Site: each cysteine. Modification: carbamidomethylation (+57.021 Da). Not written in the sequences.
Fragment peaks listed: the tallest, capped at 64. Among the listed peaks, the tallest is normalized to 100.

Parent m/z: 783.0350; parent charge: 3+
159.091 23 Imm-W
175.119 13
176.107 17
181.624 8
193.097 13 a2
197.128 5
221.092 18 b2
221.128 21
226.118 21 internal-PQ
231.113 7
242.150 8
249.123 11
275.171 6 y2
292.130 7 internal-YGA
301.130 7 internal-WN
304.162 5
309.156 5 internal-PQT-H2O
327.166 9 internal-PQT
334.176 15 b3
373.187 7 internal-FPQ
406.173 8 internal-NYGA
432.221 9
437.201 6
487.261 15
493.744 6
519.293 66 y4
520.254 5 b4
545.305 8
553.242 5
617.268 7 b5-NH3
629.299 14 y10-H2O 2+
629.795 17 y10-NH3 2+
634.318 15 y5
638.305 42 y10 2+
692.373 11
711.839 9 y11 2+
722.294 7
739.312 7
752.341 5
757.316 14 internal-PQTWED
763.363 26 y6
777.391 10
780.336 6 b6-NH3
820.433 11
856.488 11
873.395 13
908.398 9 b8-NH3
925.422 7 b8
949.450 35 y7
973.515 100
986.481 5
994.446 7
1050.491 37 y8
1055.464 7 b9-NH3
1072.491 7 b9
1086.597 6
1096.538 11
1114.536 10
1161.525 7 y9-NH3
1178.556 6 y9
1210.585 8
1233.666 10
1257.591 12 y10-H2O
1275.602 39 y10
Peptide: GYIWNYGAFPQTWEDPFQK 99%
Formula: C114H147N25O30
Precursor error: +3.7 ppm
Bond coverage: 12 of 18
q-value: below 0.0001

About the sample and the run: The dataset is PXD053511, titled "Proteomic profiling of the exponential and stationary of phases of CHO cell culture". The sample was taken from Cricetulus griseus. Conditions of this sample: strain: CHO-K1GS (non-antibody producing); material: cell pellet; medium: CD FortiCHO with 4 mM L-glutamine; treatment: cycloheximide before harvest; dose: 100 µg/ml for 5 min; time: 96 h (exponential phase). The proteins had been digested by trypsin. Spectra were acquired by HCD fragmentation; the instrument was Orbitrap Eclipse.